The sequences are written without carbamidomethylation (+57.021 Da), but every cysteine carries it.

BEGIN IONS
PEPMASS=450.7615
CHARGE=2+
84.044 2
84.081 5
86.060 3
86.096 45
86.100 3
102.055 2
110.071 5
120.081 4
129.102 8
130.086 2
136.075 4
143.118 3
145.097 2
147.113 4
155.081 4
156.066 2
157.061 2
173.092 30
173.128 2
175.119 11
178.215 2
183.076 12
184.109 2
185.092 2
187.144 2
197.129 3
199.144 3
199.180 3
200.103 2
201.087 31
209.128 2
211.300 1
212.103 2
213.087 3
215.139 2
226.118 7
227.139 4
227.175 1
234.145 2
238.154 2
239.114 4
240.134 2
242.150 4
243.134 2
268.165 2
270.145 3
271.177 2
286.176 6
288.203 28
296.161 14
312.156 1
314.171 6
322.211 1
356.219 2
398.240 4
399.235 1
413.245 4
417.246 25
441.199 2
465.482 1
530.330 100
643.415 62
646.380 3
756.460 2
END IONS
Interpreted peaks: y1 = 175.119; y2 = 288.203; y3 = 417.246; y4 = 530.330; y2-NH3 = 271.177; y3-H2O = 399.235; a1 = 86.060; internal LE-CO = 215.139; internal LE = 243.134; internal LEI = 356.219; imm(E-H2O) = 84.044; imm(L/I) = 86.096; imm(E) = 102.055
Sequence: [Acetyl]-AGLSLEIR (0.95)
Mods: acetylation on the N-terminus; Formula: C39H69N11O13; Monoisotopic mass: 899.5076 Da; Explained intensity: 44%; Measured neutral mass: 899.508 Da

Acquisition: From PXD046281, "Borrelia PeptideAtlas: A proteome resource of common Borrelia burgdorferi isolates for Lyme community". Sample source (organism): Borreliella burgdorferi. Conditions of this sample: run type: fraction series; strain: B31-5A4; extract: total proteome, high pH reversed-phase fractionation; fraction: fraction 1.